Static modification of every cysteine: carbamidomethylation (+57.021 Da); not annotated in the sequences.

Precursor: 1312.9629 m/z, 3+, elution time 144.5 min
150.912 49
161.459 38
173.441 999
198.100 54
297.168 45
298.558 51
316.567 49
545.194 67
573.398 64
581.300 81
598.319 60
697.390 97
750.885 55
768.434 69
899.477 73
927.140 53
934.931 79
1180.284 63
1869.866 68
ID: QLQDLVAMVQDDDATQVVVPAASNLDDFYAAEEDIK
Estimated confidence: low
Not ruled out: none in contention
Precursor neutral mass: 3935.867 Da
Annotated peaks: {"b5-NH3": 581.300, "b5": 598.319, "b6": 697.390, "b7": 768.434, "b8": 899.477, "y17++": 934.931}

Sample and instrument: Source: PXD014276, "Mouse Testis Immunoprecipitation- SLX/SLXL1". Biological source: Mus musculus. Sample conditions: material: testis lysate; treatment: SLX/SLXL1 antibody immunoprecipitation. Protease: trypsin. Fragment ions were generated by HCD.